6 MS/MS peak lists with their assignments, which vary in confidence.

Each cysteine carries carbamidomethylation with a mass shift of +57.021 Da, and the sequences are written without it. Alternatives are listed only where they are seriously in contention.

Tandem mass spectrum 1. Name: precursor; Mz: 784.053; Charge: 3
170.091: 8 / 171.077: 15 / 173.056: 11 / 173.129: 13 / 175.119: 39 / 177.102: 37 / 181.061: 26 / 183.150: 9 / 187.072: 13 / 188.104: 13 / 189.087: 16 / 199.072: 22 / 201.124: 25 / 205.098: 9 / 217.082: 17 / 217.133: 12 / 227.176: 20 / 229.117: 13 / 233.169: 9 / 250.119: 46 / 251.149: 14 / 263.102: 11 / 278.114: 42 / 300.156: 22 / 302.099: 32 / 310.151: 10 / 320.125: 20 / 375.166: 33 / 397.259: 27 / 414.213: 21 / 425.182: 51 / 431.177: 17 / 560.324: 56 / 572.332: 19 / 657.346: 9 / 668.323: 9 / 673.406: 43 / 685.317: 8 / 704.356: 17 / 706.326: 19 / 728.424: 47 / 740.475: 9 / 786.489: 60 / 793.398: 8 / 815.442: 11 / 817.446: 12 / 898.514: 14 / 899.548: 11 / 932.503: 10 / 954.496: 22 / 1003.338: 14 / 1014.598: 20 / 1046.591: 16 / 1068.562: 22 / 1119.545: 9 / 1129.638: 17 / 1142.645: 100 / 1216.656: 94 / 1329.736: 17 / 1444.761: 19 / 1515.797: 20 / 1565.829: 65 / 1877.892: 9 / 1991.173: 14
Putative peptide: ESGFDGELADLSDDILIYHLK - 99%
Ion assignments:
ion	m/z
a2	189.09
b2-H2O	199.07
b2	217.08
int. GEL	300.16
int. DGE	302.10
int. GFD	320.13
y3	397.26
int. IYH	414.21
int. DLSD	431.18
y4	560.32
y5	673.41
y6	786.49
y8	1014.60
y9	1129.64
y10	1216.66
y11	1329.74
y12	1444.76
y13	1515.80

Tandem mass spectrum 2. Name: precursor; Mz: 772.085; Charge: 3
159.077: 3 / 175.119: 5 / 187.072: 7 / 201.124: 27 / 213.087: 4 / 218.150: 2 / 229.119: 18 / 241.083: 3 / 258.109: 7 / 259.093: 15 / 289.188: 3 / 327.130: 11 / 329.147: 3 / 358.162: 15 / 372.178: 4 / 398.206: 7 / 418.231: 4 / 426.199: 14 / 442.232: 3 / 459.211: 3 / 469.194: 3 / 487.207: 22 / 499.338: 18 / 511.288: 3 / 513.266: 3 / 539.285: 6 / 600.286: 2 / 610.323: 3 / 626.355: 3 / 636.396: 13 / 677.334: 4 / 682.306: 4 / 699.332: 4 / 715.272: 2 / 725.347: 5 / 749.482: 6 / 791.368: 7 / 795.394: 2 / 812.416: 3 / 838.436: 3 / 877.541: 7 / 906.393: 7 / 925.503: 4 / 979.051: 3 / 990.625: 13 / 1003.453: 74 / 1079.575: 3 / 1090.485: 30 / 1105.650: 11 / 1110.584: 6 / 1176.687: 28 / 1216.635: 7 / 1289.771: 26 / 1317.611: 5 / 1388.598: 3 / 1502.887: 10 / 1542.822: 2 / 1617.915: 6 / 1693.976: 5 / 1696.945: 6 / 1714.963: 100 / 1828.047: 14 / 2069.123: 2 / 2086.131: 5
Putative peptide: DLEEIPDNVIADLQIHPVKR - 99%
Ion assignments:
ion	m/z
int. AD-CO	159.08
y1	175.12
int. AD	187.07
a2	201.12
int. PD	213.09
b2	229.12
int. EE-H2O	241.08
int. EE	259.09
int. PDN	327.13
int. DNV	329.15
b3	358.16
int. LEE	372.18
int. PDNV	426.20
int. DNVI	442.23
a4	459.21
b4-H2O	469.19
b4	487.21
y4	499.34
int. PDNVI	539.29
b5	600.29
int. PDNVIA	610.32
y5	636.40
y6	749.48
y7	877.54
y17^2	979.05
y8	990.63
y9	1105.65
y10	1176.69
y11	1289.77
y13	1502.89
y14	1617.92
y15-H2O	1696.95
y15	1714.96
y16	1828.05
y18-NH3	2069.12
y18	2086.13

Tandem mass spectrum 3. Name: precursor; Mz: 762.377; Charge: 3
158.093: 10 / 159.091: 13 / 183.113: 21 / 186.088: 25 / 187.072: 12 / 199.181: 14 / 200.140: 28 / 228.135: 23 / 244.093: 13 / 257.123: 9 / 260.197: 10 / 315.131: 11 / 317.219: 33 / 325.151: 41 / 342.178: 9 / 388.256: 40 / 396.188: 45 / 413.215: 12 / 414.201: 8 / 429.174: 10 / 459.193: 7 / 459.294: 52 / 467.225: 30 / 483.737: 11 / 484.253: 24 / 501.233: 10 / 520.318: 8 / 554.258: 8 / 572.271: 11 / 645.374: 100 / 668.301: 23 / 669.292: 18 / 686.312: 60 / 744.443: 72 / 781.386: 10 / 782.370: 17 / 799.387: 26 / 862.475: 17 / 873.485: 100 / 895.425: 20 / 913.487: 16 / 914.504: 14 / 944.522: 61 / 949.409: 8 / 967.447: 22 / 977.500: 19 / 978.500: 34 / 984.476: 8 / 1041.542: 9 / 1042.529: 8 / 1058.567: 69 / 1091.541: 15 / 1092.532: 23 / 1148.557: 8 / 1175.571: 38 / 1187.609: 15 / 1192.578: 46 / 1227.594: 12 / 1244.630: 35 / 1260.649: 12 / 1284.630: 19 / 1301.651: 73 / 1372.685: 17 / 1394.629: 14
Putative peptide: QVNAASDLNAGGENAEVWAAGLK - 99%
Ion assignments:
ion	m/z
int. NA-CO	158.09
imm W	159.09
int. NA	186.09
int. GE	187.07
a2	200.14
b2	228.14
int. EN	244.09
int. NAA	257.12
y2	260.20
int. ENA	315.13
y3	317.22
b3-NH3	325.15
b3	342.18
y4	388.26
b4-NH3	396.19
b4	413.22
int. DLNA	414.20
y5	459.29
b5-NH3	467.23
b5	484.25
b6-NH3	554.26
y6	645.37
b7-H2O	668.30
b7-NH3	669.29
b7	686.31
y7	744.44
b8-H2O	781.39
b8-NH3	782.37
y8	873.49
b9-H2O	895.43
y9	944.52
b10-NH3	967.45
b10	984.48
y10-NH3	1041.54
y10	1058.57
y11	1187.61
y12-NH3	1227.59
y12	1244.63
y13-NH3	1284.63
y13	1301.65
y14	1372.69
b15-H2O	1394.63

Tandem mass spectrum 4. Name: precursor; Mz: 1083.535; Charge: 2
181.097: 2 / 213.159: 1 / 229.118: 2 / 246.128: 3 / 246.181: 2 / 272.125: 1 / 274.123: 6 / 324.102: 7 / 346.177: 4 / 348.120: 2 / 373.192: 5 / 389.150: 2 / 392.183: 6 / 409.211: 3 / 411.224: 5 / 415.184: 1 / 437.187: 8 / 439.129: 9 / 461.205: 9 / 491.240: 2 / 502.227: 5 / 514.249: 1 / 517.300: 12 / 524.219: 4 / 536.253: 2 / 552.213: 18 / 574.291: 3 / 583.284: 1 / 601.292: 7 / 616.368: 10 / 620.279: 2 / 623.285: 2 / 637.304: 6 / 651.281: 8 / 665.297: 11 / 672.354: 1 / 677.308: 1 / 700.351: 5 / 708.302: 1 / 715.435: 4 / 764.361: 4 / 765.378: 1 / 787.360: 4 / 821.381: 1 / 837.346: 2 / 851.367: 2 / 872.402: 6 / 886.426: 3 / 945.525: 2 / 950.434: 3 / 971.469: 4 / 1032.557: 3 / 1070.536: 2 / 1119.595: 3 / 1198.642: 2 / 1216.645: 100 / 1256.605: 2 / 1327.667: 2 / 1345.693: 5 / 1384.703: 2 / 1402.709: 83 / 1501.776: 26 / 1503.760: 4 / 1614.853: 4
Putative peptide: LDYCLVGEPSSTEVVGDVVK - 99%
Ion assignments:
ion	m/z
int. LV	213.16
b2	229.12
int. CL-CO	246.13
y2	246.18
int. PSS	272.13
int. CL	274.12
int. YC	324.10
int. CLV	373.19
b3	392.18
int. YCL	437.19
int. DYC	439.13
y5	517.30
a4	524.22
int. YCLV	536.25
b4	552.21
y6	616.37
a5	637.30
b5	665.30
y7	715.44
b6	764.36
b7	821.38
y9	945.53
b8	950.43
y10	1032.56
y11	1119.60
y12-H2O	1198.64
y12	1216.65
y13-H2O	1327.67
y13	1345.69
y14-H2O	1384.70
y14	1402.71
y15	1501.78
y16	1614.85

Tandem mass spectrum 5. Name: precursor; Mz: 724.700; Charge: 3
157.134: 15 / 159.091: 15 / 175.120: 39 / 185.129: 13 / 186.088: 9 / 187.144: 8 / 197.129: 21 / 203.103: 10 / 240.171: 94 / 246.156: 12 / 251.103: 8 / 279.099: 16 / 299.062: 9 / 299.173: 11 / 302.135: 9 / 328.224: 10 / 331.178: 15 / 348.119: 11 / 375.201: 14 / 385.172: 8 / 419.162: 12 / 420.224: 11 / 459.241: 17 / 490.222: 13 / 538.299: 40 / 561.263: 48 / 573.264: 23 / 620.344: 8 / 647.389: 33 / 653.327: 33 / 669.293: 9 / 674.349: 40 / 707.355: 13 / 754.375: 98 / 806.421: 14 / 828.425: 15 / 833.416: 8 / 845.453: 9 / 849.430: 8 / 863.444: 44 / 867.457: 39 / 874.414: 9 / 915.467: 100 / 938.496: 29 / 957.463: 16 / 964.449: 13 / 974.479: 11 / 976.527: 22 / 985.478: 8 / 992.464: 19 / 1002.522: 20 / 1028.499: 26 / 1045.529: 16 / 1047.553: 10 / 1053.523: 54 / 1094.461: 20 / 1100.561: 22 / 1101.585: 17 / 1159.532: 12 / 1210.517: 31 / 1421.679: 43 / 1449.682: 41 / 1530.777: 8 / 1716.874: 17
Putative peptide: TTLSCK(ac)VTSVDAITDTVYR - 70%; alternatively (ac)-TTLSCKVTSVDAITDTVYR - 20%
The fragments leave the site open.
Ion assignments (first sequence):
ion	m/z
y1	175.12
b2	203.10
int. SVD	302.14
y3-NH3	420.22
y4	538.30
y5	653.33
y6	754.38
y7	867.46
b8-H2O	915.47
y8	938.50
y9	1053.52

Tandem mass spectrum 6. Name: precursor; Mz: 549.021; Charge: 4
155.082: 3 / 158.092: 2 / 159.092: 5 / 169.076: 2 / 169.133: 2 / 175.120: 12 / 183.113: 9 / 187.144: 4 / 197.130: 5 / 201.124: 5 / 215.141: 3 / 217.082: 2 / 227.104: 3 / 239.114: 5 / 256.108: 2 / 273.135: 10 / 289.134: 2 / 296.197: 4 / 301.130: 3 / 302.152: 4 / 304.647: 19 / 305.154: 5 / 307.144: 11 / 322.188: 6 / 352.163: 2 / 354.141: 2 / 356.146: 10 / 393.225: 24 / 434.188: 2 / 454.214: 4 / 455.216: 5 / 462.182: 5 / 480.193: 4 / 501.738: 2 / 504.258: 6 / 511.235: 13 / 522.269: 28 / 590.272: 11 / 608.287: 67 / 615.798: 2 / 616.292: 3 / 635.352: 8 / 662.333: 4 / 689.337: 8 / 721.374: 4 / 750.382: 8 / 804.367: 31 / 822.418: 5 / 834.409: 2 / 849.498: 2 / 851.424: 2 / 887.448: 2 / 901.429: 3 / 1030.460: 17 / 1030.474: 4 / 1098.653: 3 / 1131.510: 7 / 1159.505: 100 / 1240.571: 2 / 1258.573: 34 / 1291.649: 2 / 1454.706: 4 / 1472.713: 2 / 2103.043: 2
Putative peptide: THDVHVDPEEVLTLPGFCK - 99%
Ion assignments:
ion	m/z
int. PG	155.08
int. LT-CO	187.14
int. LT-H2O	197.13
int. LT	215.14
int. PE	227.10
b2	239.11
y2-H2O	289.13
int. PGF	302.15
y5^2	304.65
y2	307.14
int. HDV	352.16
b3	354.14
int. PEE	356.15
y3	454.21
int. PEEV	455.22
int. PGFC	462.18
y4	511.24
b5	590.27
y5	608.29
b6	689.34
y6	721.37
b7	804.37
y7	822.42
b9	1030.46
a10	1131.51
b10	1159.51
b11-H2O	1240.57
b11	1258.57
b13-H2O	1454.71
b13	1472.71

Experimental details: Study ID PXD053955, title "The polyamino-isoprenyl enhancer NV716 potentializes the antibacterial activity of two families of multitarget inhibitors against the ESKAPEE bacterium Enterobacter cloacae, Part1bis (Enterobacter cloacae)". The sample analysed here came from Enterobacter cloacae. Digestion enzyme: trypsin. Acquisition was done on Q Exactive Plus. Fragment m/z values are singly charged equivalents where a charge could be assigned, and as recorded otherwise.